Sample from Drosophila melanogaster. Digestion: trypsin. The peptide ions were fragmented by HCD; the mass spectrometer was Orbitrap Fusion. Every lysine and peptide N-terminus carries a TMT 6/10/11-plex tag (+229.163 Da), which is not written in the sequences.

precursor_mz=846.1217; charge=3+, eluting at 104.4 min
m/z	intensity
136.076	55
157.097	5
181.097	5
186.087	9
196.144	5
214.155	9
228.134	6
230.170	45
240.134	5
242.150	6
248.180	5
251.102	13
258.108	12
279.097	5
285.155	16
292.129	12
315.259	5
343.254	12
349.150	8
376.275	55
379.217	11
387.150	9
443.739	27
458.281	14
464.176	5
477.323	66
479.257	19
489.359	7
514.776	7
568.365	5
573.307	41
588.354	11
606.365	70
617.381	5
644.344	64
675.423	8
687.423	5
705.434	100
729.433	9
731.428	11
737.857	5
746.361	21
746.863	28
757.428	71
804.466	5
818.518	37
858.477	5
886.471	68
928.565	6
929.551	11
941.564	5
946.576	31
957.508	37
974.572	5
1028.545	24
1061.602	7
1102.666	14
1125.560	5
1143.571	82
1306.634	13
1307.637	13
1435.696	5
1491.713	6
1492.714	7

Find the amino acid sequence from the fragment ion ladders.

From precursor m/z 846.1217 and charge 3+, the neutral mass comes to 2535.343 Da.

The y-ion series, read from the C-terminus, with a start of 19.018 (water plus a proton):
y1 376.275: +357.257 = K(+229.16)
y2 477.323: +101.048 = T
y3 606.365: +129.042 = E
y4 705.434: +99.069 = V
y5 818.518: +113.084 = L/I
y6 946.576: +128.058 = Q
y? 1102.666: +156.090 = possibly R, or G + V (order not shown)
Last y -> MH+ (whole peptide): 1433.68 = residues left unassigned

From the N-terminus, the b series, with one proton (1.007) as its origin:
b1 343.254: +342.247 = L/I with the terminal +229.16
b2 458.281: +115.027 = D
b3 573.307: +115.026 = D
b4 644.344: +71.037 = A
b5 757.428: +113.084 = L/I
b6 886.471: +129.043 = E
b7 957.508: +71.037 = A
b8 1028.545: +71.037 = A
b9 1143.571: +115.026 = D
b10 1306.634: +163.063 = Y
b12 1491.713: +185.079 = possibly A + N, or G + Q (order not shown)

Given the precursor mass, the b ion at 1306.634 and the y ion at 1102.666 break bonds that are 128.06 apart: Q
Given the precursor mass, the b ion at 1491.713 and the y ion at 1102.666 break bonds that are 57.02 apart: G
Given the precursor mass, the b ion at 1491.713 and the y ion at 946.576 break bonds that are 99.07 apart: V

The match is LDDAIEAADYQGVQIVETK (calculated mass 2535.347 Da). The masses do not tell L from I, so that choice is not read from the ladders.

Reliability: 99%
Labelled peaks: 705.43 -> y4+; 1143.57 -> b9+; 757.43 -> b5+; 606.37 -> y3+; 886.47 -> b6+; 477.32 -> y2+; 644.34 -> b4+; 376.28 -> y1+; 136.08 -> imm(Y); 230.17 -> whole tag; 573.31 -> b3+; 818.52 -> y5+; 957.51 -> b7+; 946.58 -> y6+; 1028.55 -> b8+; 285.16 -> int. QGV; 1102.67 -> y8+; 458.28 -> b2+; 1307.64 -> b10+ isotope; 251.10 -> int. DY-CO; 1306.63 -> b10+; 292.13 -> int. YQ; 258.11 -> int. AAD; 343.25 -> b1+; 588.35 -> y3-H2O+; 929.55 -> y6-NH3+; 214.16 -> int. QI-CO; 186.09 -> int. QG; 387.15 -> int. EAAD; 729.43 -> a5+; 349.15 -> int. YQG; 1492.71 -> b12+ isotope; 928.57 -> y6-H2O+; 242.15 -> int. QI; 1491.71 -> b12+; 228.13 -> int. VQ; 858.48 -> a6+; 687.42 -> y4-H2O+; 279.10 -> int. DY; 464.18 -> int. DYQG; 1125.56 -> b9-H2O+; 315.26 -> a1+; 157.10 -> int. GV